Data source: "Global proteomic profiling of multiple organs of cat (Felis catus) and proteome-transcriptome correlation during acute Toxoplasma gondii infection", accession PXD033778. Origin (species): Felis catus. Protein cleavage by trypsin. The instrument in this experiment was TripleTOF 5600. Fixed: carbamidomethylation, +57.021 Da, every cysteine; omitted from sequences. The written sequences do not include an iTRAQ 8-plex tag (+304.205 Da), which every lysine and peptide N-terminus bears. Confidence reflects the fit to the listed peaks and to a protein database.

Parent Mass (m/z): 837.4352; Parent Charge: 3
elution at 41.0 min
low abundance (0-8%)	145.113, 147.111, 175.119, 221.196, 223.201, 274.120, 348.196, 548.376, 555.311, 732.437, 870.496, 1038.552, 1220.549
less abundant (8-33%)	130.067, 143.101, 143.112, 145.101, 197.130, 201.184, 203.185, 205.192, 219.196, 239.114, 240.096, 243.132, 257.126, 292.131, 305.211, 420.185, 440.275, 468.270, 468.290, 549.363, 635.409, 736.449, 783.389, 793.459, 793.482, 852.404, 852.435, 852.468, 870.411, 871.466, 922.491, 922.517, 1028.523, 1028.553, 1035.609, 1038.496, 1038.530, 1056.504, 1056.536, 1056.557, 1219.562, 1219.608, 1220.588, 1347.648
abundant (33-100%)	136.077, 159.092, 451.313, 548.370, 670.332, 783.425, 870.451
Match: YSDISWYQQLEGTSPK
Confidence: 0.99
Other possibilities: n/a
Mods: only the fixed ones
Elemental formula: C100[13C]14H172N26[15N]2O35
Monoisotopic mass: 2509.2950 Da
Cleavages seen: 15 of 15
Species: Felis catus
Observed mass: 2509.284 Da
Stretches of unproven order: none
Matched peaks: {"b(3)": 670.332, "y(2)": 548.370, "imm Y": 136.077, "b(5)": 870.451, "b(4)": 783.425, "imm W": 159.092, "y(1)": 451.313, "b(5)-18": 852.435, "b(6)": 1056.536, "b(1)": 468.270, "YQ internal": 292.131, "b(6)-18": 1038.530, "tag ion": 305.211, "y(6)": 922.517, "y(3)": 635.409, "y(5)": 793.482, "QQ internal": 257.126, "b(8)": 1347.648, "b(7)": 1219.608, "a(1)": 440.275, "y(4)": 736.449, "y(7)": 1035.609, "LE internal": 243.132, "b(2)": 555.311, "SW internal": 274.120}